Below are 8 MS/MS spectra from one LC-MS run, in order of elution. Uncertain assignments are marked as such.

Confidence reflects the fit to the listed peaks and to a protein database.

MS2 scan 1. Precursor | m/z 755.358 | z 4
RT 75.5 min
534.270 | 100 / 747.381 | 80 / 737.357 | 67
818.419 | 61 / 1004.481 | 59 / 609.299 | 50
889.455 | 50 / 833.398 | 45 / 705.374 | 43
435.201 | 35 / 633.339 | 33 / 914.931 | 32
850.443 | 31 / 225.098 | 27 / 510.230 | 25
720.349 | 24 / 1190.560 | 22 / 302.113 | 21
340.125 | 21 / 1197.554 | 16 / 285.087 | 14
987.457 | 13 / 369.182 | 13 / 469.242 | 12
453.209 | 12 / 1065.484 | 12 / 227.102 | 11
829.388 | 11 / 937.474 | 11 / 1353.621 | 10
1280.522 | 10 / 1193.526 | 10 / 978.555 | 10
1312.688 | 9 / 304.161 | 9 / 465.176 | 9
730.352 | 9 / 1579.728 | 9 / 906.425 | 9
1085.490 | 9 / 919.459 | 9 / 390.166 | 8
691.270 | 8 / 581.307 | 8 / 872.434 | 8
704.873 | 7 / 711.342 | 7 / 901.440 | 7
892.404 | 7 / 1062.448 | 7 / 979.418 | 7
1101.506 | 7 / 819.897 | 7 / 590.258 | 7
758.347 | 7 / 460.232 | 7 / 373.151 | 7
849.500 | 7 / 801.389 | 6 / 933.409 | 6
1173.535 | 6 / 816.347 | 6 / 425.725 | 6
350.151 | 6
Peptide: SHDLGVQISMEKNPEYWDAANVVMER [0.99]
Mods: none
Cleavages seen: 20 of 25
Explained peaks: b2 = 225.098; int. PE = 227.102; int. WD = 302.113; y2 = 304.161; b3 = 340.125; int. YW = 350.151; b7 2+ = 369.182; int. WDA = 373.151; int. PEY = 390.166; b8 2+ = 425.725; y3 = 435.201; b4 = 453.209; b9-H2O 2+ = 460.232; int. YWD = 465.176; b9 2+ = 469.242; b5 = 510.230; y4 = 534.270; a6 = 581.307; b6 = 609.299; y5 = 633.339; int. PEYWD = 691.270; b13-H2O 2+ = 711.342; b13 2+ = 720.349; y6-NH3 = 730.352; b7 = 737.357; y6 = 747.381; y7-NH3 = 801.389; y7 = 818.419; b15 2+ = 833.398; b8 = 850.443; y8-NH3 = 872.434; y8 = 889.455; b16 2+ = 914.931; b9-H2O = 919.459; b9 = 937.474; y9-NH3 = 987.457; y9 = 1004.481; b18 2+ = 1065.484; y10-NH3 = 1173.535; y10 = 1190.560; b11 = 1197.554; y11 = 1353.621; y13 = 1579.728

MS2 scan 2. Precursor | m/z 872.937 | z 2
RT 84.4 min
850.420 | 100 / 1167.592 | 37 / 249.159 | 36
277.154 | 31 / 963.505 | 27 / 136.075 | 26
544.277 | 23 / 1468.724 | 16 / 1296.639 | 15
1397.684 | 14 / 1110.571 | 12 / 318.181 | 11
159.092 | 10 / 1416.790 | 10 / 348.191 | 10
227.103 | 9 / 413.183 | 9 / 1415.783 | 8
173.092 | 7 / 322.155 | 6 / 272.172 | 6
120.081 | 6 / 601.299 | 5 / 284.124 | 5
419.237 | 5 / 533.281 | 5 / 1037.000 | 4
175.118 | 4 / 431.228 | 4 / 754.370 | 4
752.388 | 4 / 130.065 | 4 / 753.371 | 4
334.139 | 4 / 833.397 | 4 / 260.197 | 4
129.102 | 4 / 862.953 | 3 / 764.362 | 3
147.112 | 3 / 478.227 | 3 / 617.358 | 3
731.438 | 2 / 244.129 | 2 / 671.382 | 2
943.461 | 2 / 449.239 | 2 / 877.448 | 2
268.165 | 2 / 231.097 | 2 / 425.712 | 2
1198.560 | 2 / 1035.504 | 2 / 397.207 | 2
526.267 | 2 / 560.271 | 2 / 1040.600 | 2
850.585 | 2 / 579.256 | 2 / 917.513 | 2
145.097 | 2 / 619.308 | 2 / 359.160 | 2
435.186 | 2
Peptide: YLATEGFLPGYNFPR [0.99]
Mods: none
Cleavages seen: 12 of 14
Taxon: Paracoccus denitrificans
Explained peaks: imm F = 120.081; imm Y = 136.075; int. AT-CO = 145.097; int. AT = 173.092; y1 = 175.118; int. TE = 231.097; a2 = 249.159; int. LPG = 268.165; y2 = 272.172; b2 = 277.154; int. GFL = 318.181; int. EGF = 334.139; b3 = 348.191; y3 = 419.237; y7 2+ = 425.712; b4-H2O = 431.228; int. TEGF = 435.186; b4 = 449.239; y4 = 533.281; b5-H2O = 560.271; int. PGYNF = 579.256; y6 = 753.371; b7-H2O = 764.362; y7-NH3 = 833.397; y7 = 850.420; b8-H2O = 877.448; y8 = 963.505; y9 = 1110.571; y10 = 1167.592; y11 = 1296.639; y12 = 1397.684; y13 = 1468.724

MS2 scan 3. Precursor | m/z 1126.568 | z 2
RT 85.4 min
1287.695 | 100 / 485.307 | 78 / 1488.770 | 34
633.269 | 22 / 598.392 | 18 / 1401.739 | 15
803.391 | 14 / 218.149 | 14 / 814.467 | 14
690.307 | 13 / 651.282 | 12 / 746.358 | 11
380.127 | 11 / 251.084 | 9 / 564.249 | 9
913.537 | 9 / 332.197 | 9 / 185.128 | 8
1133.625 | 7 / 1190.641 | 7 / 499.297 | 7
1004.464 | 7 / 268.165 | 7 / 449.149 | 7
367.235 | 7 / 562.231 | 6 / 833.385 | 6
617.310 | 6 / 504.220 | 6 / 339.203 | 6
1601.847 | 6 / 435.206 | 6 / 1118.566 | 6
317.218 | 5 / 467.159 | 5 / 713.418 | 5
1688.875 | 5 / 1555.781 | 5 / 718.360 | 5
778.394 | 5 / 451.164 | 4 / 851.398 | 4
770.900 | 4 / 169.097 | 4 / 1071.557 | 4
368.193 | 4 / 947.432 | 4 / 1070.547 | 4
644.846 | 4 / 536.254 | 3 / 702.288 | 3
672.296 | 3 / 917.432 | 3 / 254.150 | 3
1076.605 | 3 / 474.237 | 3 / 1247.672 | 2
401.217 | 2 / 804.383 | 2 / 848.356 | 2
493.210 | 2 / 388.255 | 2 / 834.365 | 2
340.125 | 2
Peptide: AIFCESISNPGGYVTDIPAVAK [0.90]
Taxon: Paracoccus denitrificans
Explained peaks: int. PA = 169.097; b2 = 185.128; y2 = 218.149; int. FC = 251.084; int. PAV = 268.165; y3 = 317.218; b3 = 332.197; int. PAVA = 339.203; int. FCE = 380.127; y4 = 388.255; b4 = 435.206; int. FCES = 467.159; int. PGGYV = 474.237; y5 = 485.307; int. IFCE = 493.210; a5 = 536.254; b5 = 564.249; y6 = 598.392; b6-H2O = 633.269; b6 = 651.282; y7 = 713.418; b7-H2O = 746.358; y8 = 814.467; b8-H2O = 833.385; b8 = 851.398; y9 = 913.537; b9-H2O = 947.432; y10 = 1076.605; y11 = 1133.625; y12 = 1190.641; y13 = 1287.695; y14 = 1401.739; y15 = 1488.770; y16 = 1601.847; y17 = 1688.875

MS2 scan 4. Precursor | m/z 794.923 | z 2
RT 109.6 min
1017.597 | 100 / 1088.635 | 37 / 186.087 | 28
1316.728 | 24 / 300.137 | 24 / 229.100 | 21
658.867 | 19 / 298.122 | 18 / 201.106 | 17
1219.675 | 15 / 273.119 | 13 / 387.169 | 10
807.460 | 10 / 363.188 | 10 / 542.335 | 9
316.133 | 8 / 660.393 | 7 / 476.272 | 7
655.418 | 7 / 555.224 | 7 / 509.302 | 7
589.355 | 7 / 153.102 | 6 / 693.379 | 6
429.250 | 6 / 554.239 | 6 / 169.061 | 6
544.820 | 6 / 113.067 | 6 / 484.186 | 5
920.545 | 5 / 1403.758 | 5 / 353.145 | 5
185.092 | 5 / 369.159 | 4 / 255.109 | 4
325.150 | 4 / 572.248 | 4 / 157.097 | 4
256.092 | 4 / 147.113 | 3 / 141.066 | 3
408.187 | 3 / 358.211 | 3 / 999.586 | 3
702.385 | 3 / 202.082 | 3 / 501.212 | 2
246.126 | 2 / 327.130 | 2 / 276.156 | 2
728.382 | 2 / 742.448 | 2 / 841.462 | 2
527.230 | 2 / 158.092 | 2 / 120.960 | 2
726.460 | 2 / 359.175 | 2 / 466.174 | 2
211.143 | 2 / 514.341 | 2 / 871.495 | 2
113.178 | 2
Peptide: ANSPMAPLFALLSEK [0.99]
Mods: none
Cleavages seen: 13 of 14
Taxon: Paracoccus denitrificans
Explained peaks: y1 = 147.113; int. SP-CO = 157.097; a2 = 158.092; b2-NH3 = 169.061; int. SP = 185.092; b2 = 186.087; int. PM-CO = 201.106; int. NS = 202.082; int. PL = 211.143; int. PM = 229.100; b3-H2O = 255.109; b3-NH3 = 256.092; b3 = 273.119; y2 = 276.156; int. SPM-H2O = 298.122; int. PMA = 300.137; int. SPM = 316.133; b4-NH3 = 353.145; int. PLF = 358.211; y3 = 363.188; int. SPMA = 387.169; int. APLF = 429.250; y4 = 476.272; b5-NH3 = 484.186; b5 = 501.212; y9 2+ = 509.302; int. PLFAL = 542.335; y10 2+ = 544.820; b6-H2O = 554.239; b6-NH3 = 555.224; b6 = 572.248; y5 = 589.355; int. PLFALL = 655.418; y12 2+ = 658.867; y6 = 660.393; y13-H2O 2+ = 693.379; y13 2+ = 702.385; y7 = 807.460; y8 = 920.545; y9-H2O = 999.586; y9 = 1017.597; y10 = 1088.635; y11 = 1219.675; y12 = 1316.728; y13 = 1403.758

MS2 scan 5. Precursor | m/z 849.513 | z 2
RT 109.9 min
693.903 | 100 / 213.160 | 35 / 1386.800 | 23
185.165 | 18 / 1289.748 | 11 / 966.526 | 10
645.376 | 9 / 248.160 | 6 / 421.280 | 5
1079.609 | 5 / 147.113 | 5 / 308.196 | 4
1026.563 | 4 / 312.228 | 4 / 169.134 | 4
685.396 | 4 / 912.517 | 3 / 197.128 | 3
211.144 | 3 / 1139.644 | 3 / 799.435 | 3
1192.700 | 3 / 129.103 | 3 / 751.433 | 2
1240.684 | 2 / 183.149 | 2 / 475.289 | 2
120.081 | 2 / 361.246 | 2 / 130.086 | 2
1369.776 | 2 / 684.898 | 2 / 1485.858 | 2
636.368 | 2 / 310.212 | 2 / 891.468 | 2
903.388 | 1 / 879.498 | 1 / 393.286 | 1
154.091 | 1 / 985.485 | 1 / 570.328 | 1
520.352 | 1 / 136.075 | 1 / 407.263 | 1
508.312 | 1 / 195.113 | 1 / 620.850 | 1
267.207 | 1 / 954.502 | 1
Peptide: VIVPPLISQYLNLTK [0.99]
Mods: none
Cleavages seen: 12 of 14
Taxon: Paracoccus denitrificans
Explained peaks: y1-H2O = 129.103; y1-NH3 = 130.086; imm Y = 136.075; y1 = 147.113; int. VP-CO = 169.134; int. PL-CO = 183.149; a2 = 185.165; int. PP = 195.113; int. VP = 197.128; int. PL = 211.144; b2 = 213.160; y2 = 248.160; int. PPL = 308.196; int. IVP = 310.212; b3 = 312.228; y3 = 361.246; int. IVPP = 407.263; int. PPLI = 421.280; y4 = 475.289; int. PPLIS = 508.312; y11-H2O 2+ = 636.368; y11 2+ = 645.376; y12-H2O 2+ = 684.898; y12-NH3 2+ = 685.396; y12 2+ = 693.903; y6 = 751.433; y7 = 879.498; y8 = 966.526; y9 = 1079.609; y10 = 1192.700; y11 = 1289.748; y12-NH3 = 1369.776; y12 = 1386.800; y13 = 1485.858

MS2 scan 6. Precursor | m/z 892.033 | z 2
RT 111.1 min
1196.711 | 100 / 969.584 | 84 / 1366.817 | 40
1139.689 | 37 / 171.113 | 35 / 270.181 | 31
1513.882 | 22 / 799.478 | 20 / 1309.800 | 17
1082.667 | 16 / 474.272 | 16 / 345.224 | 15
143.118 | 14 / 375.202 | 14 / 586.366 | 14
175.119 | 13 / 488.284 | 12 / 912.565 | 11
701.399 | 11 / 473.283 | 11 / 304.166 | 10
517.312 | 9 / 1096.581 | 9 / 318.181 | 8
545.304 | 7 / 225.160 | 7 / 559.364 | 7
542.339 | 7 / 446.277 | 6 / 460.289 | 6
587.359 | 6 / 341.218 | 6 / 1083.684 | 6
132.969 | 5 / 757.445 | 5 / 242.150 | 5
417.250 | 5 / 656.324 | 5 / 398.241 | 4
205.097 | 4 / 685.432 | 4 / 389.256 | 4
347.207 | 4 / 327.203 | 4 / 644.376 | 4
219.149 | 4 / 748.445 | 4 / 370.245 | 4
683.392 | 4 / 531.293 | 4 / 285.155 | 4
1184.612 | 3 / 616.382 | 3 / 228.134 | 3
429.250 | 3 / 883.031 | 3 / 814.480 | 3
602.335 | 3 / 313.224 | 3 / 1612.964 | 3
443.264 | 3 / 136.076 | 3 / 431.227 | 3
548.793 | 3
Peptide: AVVFGLGGIGLNVLQGLR [0.65]; or AVVFGLGGIGLNVIQGLR [0.35]
Mass alone cannot separate the I and L versions.
Explained peaks (best match): a2 = 143.118; b2 = 171.113; y1 = 175.119; int. FG = 205.097; int. LN = 228.134; int. LQ = 242.150; b3 = 270.181; int. GLN = 285.155; int. VFG = 304.166; int. FGL = 318.181; int. LNV = 327.203; int. VLQ = 341.218; y3 = 345.224; int. FGLG = 375.202; a4 = 389.256; int. IGLN = 398.241; b4 = 417.250; a5 = 446.277; y4 = 473.283; b5 = 474.272; a6 = 559.364; y5 = 586.366; b6 = 587.359; a7 = 616.382; b7 = 644.376; b8-H2O = 683.392; y6 = 685.432; b8 = 701.399; y15 2+ = 757.445; y7 = 799.478; b9 = 814.480; parent-H2O 2+ = 883.031; y8 = 912.565; y9 = 969.584; y10 = 1082.667; y11 = 1139.689; y12 = 1196.711; y13 = 1309.800; y14 = 1366.817; y15 = 1513.882; y16 = 1612.964

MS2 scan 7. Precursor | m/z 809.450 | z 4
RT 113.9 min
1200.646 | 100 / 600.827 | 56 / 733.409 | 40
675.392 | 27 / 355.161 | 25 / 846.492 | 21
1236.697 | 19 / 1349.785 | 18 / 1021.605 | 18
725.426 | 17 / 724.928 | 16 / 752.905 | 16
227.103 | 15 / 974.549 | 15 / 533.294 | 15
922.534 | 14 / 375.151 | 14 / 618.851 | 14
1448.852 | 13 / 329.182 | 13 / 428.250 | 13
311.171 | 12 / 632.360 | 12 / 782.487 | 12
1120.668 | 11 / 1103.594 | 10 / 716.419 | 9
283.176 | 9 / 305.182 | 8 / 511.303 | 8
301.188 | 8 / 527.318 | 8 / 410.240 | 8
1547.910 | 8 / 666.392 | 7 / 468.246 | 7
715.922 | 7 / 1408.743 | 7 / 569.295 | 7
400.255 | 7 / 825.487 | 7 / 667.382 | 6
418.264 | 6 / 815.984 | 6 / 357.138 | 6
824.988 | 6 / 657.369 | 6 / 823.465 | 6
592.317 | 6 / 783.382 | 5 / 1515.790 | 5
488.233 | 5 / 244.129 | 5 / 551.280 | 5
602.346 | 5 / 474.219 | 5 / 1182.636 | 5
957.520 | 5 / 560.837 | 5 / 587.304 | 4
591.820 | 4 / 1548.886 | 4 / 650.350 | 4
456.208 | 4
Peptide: GGTLVVVRPEVELVVTASDIPEQITVDLTGK [0.99]
Mods: none
Cleavages seen: 20 of 30
Taxon: Paracoccus denitrificans
Explained peaks: int. PE = 227.103; a4 = 301.188; y3 = 305.182; b4-H2O = 311.171; b4 = 329.182; int. PEQ = 355.161; int. TASD = 375.151; y4-H2O = 400.255; b5-H2O = 410.240; y4 = 418.264; b5 = 428.250; int. IPEQ = 468.246; b6 = 527.318; y5 = 533.294; int. PEQIT = 569.295; y11-H2O 2+ = 591.820; y11-NH3 2+ = 592.317; y11 2+ = 600.827; b12 2+ = 618.851; y6 = 632.360; y12 2+ = 657.369; b13-H2O 2+ = 666.392; b13 2+ = 675.392; b14-H2O 2+ = 715.922; b14-NH3 2+ = 716.419; b14 2+ = 724.928; b14 2+ isotope = 725.426; y7 = 733.409; b8 = 782.487; b16-H2O 2+ = 815.984; b16 2+ = 824.988; b16 2+ isotope = 825.487; y8 = 846.492; y9-NH3 = 957.520; y9 = 974.549; y10 = 1103.594; y11-H2O = 1182.636; y11 = 1200.646; b12 = 1236.697; b13 = 1349.785; b14 = 1448.852; y14 = 1515.790; b15 = 1547.910

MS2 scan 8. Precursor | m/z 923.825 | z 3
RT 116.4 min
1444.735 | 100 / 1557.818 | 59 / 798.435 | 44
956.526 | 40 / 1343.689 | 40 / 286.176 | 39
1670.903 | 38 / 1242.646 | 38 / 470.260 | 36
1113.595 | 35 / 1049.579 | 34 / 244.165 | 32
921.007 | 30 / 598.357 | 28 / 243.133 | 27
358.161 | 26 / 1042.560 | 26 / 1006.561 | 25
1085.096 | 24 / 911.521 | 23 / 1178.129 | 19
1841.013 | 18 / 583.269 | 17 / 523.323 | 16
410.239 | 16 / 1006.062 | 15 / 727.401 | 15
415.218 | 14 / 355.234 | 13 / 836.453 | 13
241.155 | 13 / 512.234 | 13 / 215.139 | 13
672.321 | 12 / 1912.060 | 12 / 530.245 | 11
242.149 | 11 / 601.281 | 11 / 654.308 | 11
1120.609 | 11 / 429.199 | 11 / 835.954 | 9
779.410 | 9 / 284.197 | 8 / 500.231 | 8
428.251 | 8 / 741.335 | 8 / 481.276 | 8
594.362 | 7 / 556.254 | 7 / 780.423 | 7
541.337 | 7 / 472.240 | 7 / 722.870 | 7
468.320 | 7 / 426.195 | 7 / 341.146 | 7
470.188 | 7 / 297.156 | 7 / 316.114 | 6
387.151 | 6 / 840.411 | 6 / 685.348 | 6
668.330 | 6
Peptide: TALEDAASVAGLLITTEAMIAEKPEPK [0.98]
Mods: none
Cleavages seen: 21 of 26
Taxon: Paracoccus denitrificans
Explained peaks: int. IT = 215.139; int. AGL = 242.149; int. LE = 243.133; y2 = 244.165; int. GLL = 284.197; b3 = 286.176; int. EDA = 316.114; int. AGLL = 355.234; int. LED = 358.161; int. EDAA = 387.151; b4 = 415.218; int. ALED = 429.199; y4 = 470.260; b5-H2O = 512.234; b5 = 530.245; b6-H2O = 583.269; y5 = 598.357; b6 = 601.281; b7-H2O = 654.308; b7 = 672.321; y13 2+ = 722.870; y6 = 727.401; b8-H2O = 741.335; y14 2+ = 779.410; y7-H2O = 780.423; y7 = 798.435; y15 2+ = 835.954; y15 2+ isotope = 836.453; b9-H2O = 840.411; y8 = 911.521; y17 2+ = 921.007; y18 2+ = 956.526; y19 2+ = 1006.062; y19 2+ isotope = 1006.561; y9 = 1042.560; y20 2+ = 1049.579; y21 2+ = 1085.096; y10 = 1113.595; y22 2+ = 1120.609; y23 2+ = 1178.129; y11 = 1242.646; y12 = 1343.689; y13 = 1444.735; y14 = 1557.818; y15 = 1670.903; y17 = 1841.013; y18 = 1912.060

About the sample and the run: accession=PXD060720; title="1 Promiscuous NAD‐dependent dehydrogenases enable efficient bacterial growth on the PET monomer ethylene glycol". The sample material stems from Paracoccus denitrificans SD1. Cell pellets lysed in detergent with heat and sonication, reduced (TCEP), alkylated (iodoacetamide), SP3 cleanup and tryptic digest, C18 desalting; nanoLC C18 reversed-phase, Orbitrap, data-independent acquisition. Conditions of this sample: material: cells. Peptides were generated by digestion with trypsin. The measurements used Orbitrap Exploris 480 as the mass spectrometer and HCD for fragmentation.